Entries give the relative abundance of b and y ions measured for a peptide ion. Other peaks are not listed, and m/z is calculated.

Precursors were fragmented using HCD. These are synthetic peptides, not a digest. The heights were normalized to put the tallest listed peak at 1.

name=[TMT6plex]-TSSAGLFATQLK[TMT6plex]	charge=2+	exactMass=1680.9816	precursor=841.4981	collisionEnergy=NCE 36
   mass/charge         height            ion
--------------------------------------------
       331.218           0.20             b1
       376.276           1.00             y1
       418.250           0.12             b2
       489.360           0.25             y2
       505.282           0.19             b3
       576.319           0.14             b4
       617.418           0.16             y3
       633.341           0.24             b5
       718.466           0.26             y4
       746.425           0.34             b6
       789.503           0.21             y5
       893.493           0.33             b7
       936.572           0.27             y6
       964.530           0.14             b8
      1065.578           0.13             b9
      1106.677           0.15             y8
      1177.714           0.09             y9
      1193.636           0.20            b10
      1264.746           0.08            y10
      1306.720           0.16            b11
      1351.778           0.15            y11
END

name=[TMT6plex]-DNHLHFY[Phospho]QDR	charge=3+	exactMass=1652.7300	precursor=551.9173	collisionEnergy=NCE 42
   mass/charge         height            ion
--------------------------------------------
       175.119           0.61             y1
       290.146           0.09             y2
       298.653           0.24         b3(2+)
       345.197           0.30             b1
       355.195           0.04         b4(2+)
       404.655           0.02         y5(2+)
       418.204           0.09             y3
       423.725           0.10         b5(2+)
       459.240           0.93             b2
       473.184           0.27         y6(2+)
       497.259           0.02         b6(2+)
       529.726           0.02         y7(2+)
       596.299           1.00             b3
       618.774           0.04         b7(2+)
       661.234           0.28             y4
       709.383           0.29             b4
       740.316           0.01         b9(2+)
       808.303           0.60             y5
       846.442           0.02             b5
       945.361           0.23             y6
      1058.446           0.04             y7
END

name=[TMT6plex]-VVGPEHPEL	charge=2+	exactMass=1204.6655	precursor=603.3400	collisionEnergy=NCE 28
   mass/charge         height            ion
--------------------------------------------
       261.145           0.03             y2
       329.239           0.07             b1
       358.197           1.00             y3
       424.745           0.41         b6(2+)
       428.307           0.07             b2
       473.271           0.06         b7(2+)
       485.328           0.05             b3
       495.256           0.05             y4
       537.793           0.49         b8(2+)
       711.424           0.32             b5
       778.373           0.02             y7
       848.483           0.88             b6
       877.441           0.03             y8
END

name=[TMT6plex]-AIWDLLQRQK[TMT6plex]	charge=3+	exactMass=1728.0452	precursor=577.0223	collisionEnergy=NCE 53
   mass/charge         height            ion
--------------------------------------------
       301.207           1.00             b1
       376.276           0.31             y1
       414.291           0.53             b2
       451.293           0.01         y5(2+)
       504.334           0.18             y2
       507.835           0.05         y6(2+)
       600.371           0.09             b3
       613.366           0.02         b8(2+)
       660.435           0.01             y3
       715.398           0.76             b4
       788.494           0.01             y4
       828.482           0.07             b5
      1014.662           0.03             y6
      1129.689           0.01             y7
      1315.768           0.01             y8
END

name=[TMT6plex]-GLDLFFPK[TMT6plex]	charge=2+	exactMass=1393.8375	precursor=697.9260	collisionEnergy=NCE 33
   mass/charge         height            ion
--------------------------------------------
       287.192           0.09             b1
       376.276           0.13             y1
       400.276           0.12             b2
       473.328           1.00             y2
       515.303           0.84             b3
       620.397           0.31             y3
       628.387           0.26             b4
       767.465           0.17             y4
       775.455           0.37             b5
       880.549           0.38             y5
       922.524           0.35             b6
       995.576           0.07             y6
      1108.660           0.03             y7
END

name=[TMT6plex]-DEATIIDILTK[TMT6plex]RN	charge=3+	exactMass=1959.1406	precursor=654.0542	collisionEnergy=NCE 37
   mass/charge         height            ion
--------------------------------------------
       289.162           0.03             y2
       345.197           0.21             b1
       374.237           0.04         y4(2+)
       474.240           0.17             b2
       487.321           1.00         y6(2+)
       545.277           0.16             b3
       601.377           0.09         y8(2+)
       646.325           0.40             b4
       747.467           0.05             y4
       759.409           0.28             b5
       836.500           0.06        b11(2+)
       860.552           0.05             y5
       872.493           0.08             b6
       987.520           0.40             b7
      1088.662           0.04             y7
      1100.604           0.02             b8
END

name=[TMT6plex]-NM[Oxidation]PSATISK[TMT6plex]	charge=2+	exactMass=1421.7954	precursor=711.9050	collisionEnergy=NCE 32
   mass/charge         height            ion
--------------------------------------------
       344.213           0.45             b1
       376.276           0.21             y1
       463.308           0.35             y2
       491.249           0.45             b2
       540.302           0.03         y8(2+)
       576.392           0.18             y3
       588.301           0.03             b3
       675.333           0.06             b4
       677.440           0.21             y4
       746.370           0.04             b5
       748.477           0.13             y5
       835.509           0.10             y6
       847.418           0.07             b6
       932.561           1.00             y7
       960.502           0.08             b7
      1047.534           0.06             b8
      1079.597           0.07             y8
END

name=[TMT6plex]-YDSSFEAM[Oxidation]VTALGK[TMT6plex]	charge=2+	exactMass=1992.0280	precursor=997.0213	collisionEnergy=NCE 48
   mass/charge         height            ion
--------------------------------------------
       376.276           0.43             y1
       393.234           0.36             b1
       433.297           0.49             y2
       508.260           1.00             b2
       518.307           0.03         y8(2+)
       546.381           0.16             y3
       595.292           0.35             b3
       617.418           0.28             y4
       682.325           0.45             b4
       718.466           0.06             y5
       817.534           0.02             y6
       829.393           0.22             b5
       958.436           0.39             b6
      1029.473           0.16             b7
END

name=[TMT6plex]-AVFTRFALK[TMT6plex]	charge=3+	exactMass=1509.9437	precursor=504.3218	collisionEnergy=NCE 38
   mass/charge         height            ion
--------------------------------------------
       301.207           0.23             b1
       376.276           1.00             y1
       400.276           0.44             b2
       402.750           0.41         b5(2+)
       432.287           0.05         y5(2+)
       476.284           0.06         b6(2+)
       482.811           0.04         y6(2+)
       489.360           0.69             y2
       511.803           0.07         b7(2+)
       547.344           0.47             b3
       556.345           0.14         y7(2+)
       560.397           0.51             y3
       568.345           0.09         b8(2+)
       605.879           0.22         y8(2+)
       648.392           0.34             b4
       707.465           0.51             y4
END

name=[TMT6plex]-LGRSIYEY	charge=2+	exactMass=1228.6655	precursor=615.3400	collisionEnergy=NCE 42
   mass/charge         height            ion
--------------------------------------------
       182.081           1.00             y1
       311.124           0.26             y2
       322.208           0.95         b4(2+)
       343.254           0.47             b1
       378.750           0.26         b5(2+)
       400.276           0.42             b2
       460.282           0.53         b6(2+)
       524.803           0.79         b7(2+)
       556.377           0.16             b3
       643.409           0.21             b4
       756.493           0.26             b5
       830.404           0.16             y6
       887.426           0.63             y7
       919.556           0.16             b6
END

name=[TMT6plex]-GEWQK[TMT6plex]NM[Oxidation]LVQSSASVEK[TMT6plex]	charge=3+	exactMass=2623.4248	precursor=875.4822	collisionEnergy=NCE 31
   mass/charge         height            ion
--------------------------------------------
       287.192           0.08             b1
       376.276           0.70             y1
       416.234           0.19             b2
       505.318           0.51             y2
       544.319           0.22         b5(2+)
       601.340           0.30         b6(2+)
       602.314           0.05             b3
       604.387           0.27             y3
       674.858           0.38         b7(2+)
       691.419           0.54             y4
       731.400           0.86         b8(2+)
       762.456           0.35             y5
       780.934           1.00         b9(2+)
       844.963           0.70        b10(2+)
       849.488           0.49             y6
       888.479           0.27        b11(2+)
       931.995           0.24        b12(2+)
       936.520           0.70             y7
       967.514           0.24        b13(2+)
      1011.030           0.24        b14(2+)
      1060.564           0.14        b15(2+)
      1064.578           0.92             y8
      1125.085           0.22        b16(2+)
      1163.647           0.41             y9
      1201.673           0.35             b6
      1276.731           0.11            y10
END

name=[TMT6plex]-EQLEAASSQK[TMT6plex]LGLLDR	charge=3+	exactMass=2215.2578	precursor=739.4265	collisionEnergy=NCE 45
   mass/charge         height            ion
--------------------------------------------
       175.119           1.00             y1
       290.146           0.08             y2
       359.213           0.59             b1
       403.230           0.07             y3
       487.271           0.70             b2
       516.314           0.05             y4
       522.342           0.02         y7(2+)
       573.336           0.24             y5
       586.372           0.01         y8(2+)
       600.355           0.35             b3
       629.888           0.01         y9(2+)
       673.404           0.03        y10(2+)
       686.420           0.15             y6
       708.922           0.02        y11(2+)
       729.398           0.58             b4
       744.441           0.05        y12(2+)
       765.930           0.07        b10(2+)
       800.435           0.34             b5
       808.962           0.03        y13(2+)
       822.472           0.03        b11(2+)
       850.983           0.06        b12(2+)
       865.504           0.02        y14(2+)
       871.472           0.20             b6
       929.533           0.02        y15(2+)
       958.504           0.09             b7
      1021.580           0.03        b15(2+)
      1043.677           0.04             y7
      1173.595           0.06             b9
      1258.768           0.06             y9
      1345.800           0.06            y10
      1416.837           0.04            y11
      1487.874           0.05            y12
      1616.917           0.03            y13
      1700.958           0.01            b12
END

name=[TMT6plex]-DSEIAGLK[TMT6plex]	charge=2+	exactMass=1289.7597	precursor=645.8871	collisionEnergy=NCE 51
   mass/charge         height            ion
--------------------------------------------
       345.197           0.67             b1
       376.276           0.28             y1
       432.229           0.43             b2
       489.360           0.05             y2
       546.381           0.10             y3
       561.272           1.00             b3
       617.418           0.08             y4
       674.356           0.21             b4
       745.393           0.10             b5
       802.414           0.07             b6
END